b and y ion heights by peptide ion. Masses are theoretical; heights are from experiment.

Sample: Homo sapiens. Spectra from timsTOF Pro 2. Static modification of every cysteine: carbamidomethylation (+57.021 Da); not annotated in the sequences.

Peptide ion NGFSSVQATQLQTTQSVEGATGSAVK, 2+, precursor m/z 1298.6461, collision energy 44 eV
461.272 [75](y5) 562.320 [58](y6)
720.331 [100](b7) 819.421 [73](y9)
918.489 [44](y10) 1133.580 [12](y12)

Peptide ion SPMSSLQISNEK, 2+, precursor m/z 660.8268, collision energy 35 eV
316.133 [43](b3) 390.198 [60](y3)
477.230 [58](y4) 590.314 [39](y5)
718.373 [55](y6) 831.457 [57](y7)
844.423 [100](b8) 1005.521 [45](y9)
1045.498 [12](b10) 1136.562 [29](y10)

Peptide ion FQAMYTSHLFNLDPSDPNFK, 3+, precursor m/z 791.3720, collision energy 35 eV
276.134 [100](b2) 347.171 [32](b3)
402.698 [63](y7^2+) 408.224 [20](y3)
460.211 [5](y8^2+) 478.212 [34](b4)
483.711 [5](b8^2+) 505.277 [58](y4)
516.753 [31](y9^2+) 540.253 [40](b9^2+)
620.304 [12](y5) 641.275 [61](b5)
647.309 [32](y11^2+) 670.808 [39](b11^2+)
707.336 [37](y6) 727.350 [42](b12^2+)
742.323 [35](b6) 772.381 [33](y13^2+)
784.864 [36](b13^2+) 804.389 [58](y7)
815.897 [27](y14^2+) 829.355 [23](b7)
833.390 [15](b14^2+) 866.420 [20](y15^2+)
919.416 [58](y8) 947.952 [41](y16^2+)
966.414 [5](b8) 1013.472 [40](y17^2+)
1032.500 [12](y9) 1039.967 [46](b18^2+)
1048.991 [53](y18^2+) 1113.020 [37](y19^2+)
1113.502 [33](b19^2+) 1146.543 [17](y10)
1226.566 [4](b10) 1293.611 [18](y11)
1453.693 [22](b12)

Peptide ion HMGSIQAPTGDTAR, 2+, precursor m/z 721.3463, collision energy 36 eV
269.107 [100](b2) 526.244 [65](b5)
620.300 [63](y6) 654.303 [10](b6)
717.353 [61](y7) 788.390 [24](y8)
1029.532 [22](y10)

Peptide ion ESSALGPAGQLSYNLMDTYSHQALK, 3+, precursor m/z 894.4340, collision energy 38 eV
304.114 [90](b3) 331.234 [66](y3)
375.151 [52](b4) 459.293 [48](y4)
474.251 [93](y8^2+) 488.235 [30](b5)
545.257 [49](b6) 596.352 [76](y5)
597.285 [71](y10^2+) 683.383 [50](y6)
713.346 [62](b8) 770.368 [61](b9)
792.380 [41](y13^2+) 835.896 [100](y14^2+)
892.438 [53](y15^2+) 947.495 [32](y8)
956.467 [11](y16^2+) 984.978 [85](y17^2+)
1011.511 [29](b11) 1062.521 [44](y9)
1069.023 [66](y19^2+) 1097.533 [81](y20^2+)
1098.543 [56](b12) 1154.076 [64](y21^2+)
1193.562 [54](y10) 1375.649 [28](b14)
1420.689 [50](y12)

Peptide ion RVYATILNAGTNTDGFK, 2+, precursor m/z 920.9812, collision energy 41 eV
351.203 [31](y3) 567.277 [90](y5)
591.325 [56](b5) 681.320 [47](y6)
704.409 [97](b6) 782.368 [90](y7)
817.493 [76](b7) 931.536 [80](b8)
1002.573 [100](b9) 1024.469 [56](y10)
1059.595 [93](b10) 1490.760 [95](b14)
1547.781 [41](b15)

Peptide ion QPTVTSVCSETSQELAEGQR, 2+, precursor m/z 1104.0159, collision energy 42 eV
360.199 [100](y3) 489.242 [64](y4)
560.279 [58](y5) 802.405 [70](y7)
930.464 [66](y8) 1017.496 [48](y9)
1334.618 [45](y12)